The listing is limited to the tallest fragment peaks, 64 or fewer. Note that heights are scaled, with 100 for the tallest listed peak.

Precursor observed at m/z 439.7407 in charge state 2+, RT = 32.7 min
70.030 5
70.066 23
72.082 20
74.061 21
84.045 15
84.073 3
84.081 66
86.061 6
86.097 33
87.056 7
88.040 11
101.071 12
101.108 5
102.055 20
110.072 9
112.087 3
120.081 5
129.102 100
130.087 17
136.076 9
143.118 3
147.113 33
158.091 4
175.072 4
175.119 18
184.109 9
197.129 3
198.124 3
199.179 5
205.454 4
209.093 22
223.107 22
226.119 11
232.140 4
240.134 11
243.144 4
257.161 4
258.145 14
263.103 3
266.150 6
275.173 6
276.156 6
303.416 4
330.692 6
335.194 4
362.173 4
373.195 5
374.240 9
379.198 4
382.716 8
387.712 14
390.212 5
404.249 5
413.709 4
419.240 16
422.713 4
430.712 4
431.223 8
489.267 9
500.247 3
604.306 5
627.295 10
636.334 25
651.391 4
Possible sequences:
1. NKFDVQK - very high
PTMs: none | Calculated mass: 877.4658 Da | Precursor mass error: +1.2 ppm | Cleavages seen: 6 of 6 | Organism: Homo sapiens | Precursor neutral mass: 877.467 Da
Fragment ions: y1 (147.113), y2 (275.173), y3 (374.240), y4 (489.267), y5 (636.334), y6^2 (382.716), b2 (243.144), b3 (390.212), b5 (604.306), y1-H2O (129.102), y1-NH3 (130.087), y2-H2O (257.161), y2-NH3 (258.145), b2-NH3 (226.119), a1 (87.056), prec-NH3^2 (431.223), internal-FDV (362.173), imm. V (72.082), imm. Q-NH3 (84.045), imm. K-NH3 (84.081), imm. D (88.040), imm. Q (101.071), imm. K (101.108), imm. F (120.081)

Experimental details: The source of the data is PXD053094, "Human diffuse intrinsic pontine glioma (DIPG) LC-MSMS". Biological source: Homo sapiens. Sample conditions: material: anti-Flag immunoprecipitate from whole-cell lysate; extract: Flag affinity pull-down, SDS-PAGE gel bands. Protease used: trypsin. The instrument was Q Exactive HF, and the fragmentation method was HCD.